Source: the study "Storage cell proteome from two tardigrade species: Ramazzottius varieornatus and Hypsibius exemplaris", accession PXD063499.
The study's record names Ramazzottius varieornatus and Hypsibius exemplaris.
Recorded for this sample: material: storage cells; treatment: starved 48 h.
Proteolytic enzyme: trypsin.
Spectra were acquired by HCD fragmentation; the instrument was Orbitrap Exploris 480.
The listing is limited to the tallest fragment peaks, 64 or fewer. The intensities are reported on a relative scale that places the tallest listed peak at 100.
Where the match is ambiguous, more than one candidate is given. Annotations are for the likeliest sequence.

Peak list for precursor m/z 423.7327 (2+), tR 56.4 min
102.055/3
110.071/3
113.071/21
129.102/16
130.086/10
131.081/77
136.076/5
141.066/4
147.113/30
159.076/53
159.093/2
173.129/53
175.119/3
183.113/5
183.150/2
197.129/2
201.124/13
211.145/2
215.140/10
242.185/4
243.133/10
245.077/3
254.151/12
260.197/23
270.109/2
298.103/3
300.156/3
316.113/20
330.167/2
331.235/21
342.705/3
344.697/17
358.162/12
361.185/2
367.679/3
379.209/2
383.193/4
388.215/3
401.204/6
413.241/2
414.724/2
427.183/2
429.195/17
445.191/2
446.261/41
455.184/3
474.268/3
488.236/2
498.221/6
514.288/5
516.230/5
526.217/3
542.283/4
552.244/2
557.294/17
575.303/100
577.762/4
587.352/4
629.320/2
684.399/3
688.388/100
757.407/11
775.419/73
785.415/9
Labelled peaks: 102.055 = imm(E), 129.102 = y1-H2O, 130.086 = y1-NH3, 131.081 = a2, 141.066 = b2-H2O, 147.113 = y1, 159.076 = b2, 173.129 = SL-CO internal, 183.113 = SL-H2O internal, 201.124 = SL internal, 215.140 = LE-CO internal, 242.185 = y2-H2O, 243.133 = LE internal, 245.077 = ED internal, 254.151 = b3-H2O, 260.197 = y2, 298.103 = EDA-H2O internal, 300.156 = DAL internal, 316.113 = EDA internal, 330.167 = SLE internal, 331.235 = y3, 344.697 = y6²⁺, 358.162 = LED internal, 379.209 = y7-H2O²⁺, 383.193 = b4-H2O, 388.215 = y7²⁺, 401.204 = b4, 414.724 = precursor-H2O²⁺, 429.195 = LEDA internal, 445.191 = SLED internal, 446.261 = y4, 488.236 = a5, 498.221 = b5-H2O, 516.230 = b5, 557.294 = y5-H2O, 575.303 = y5, 688.388 = y6, 757.407 = y7-H2O, 775.419 = y7
Leading candidate: ASLEDALK
Match probability: 0.99
Chemical formula: C36H63N9O14
Calculated mass: 845.4494 Da
Precursor error: +1.7 ppm
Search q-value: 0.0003
Species: Ramazzottius varieornatus
Observed mass: 845.451 Da
Order not fixed by the main ion series: none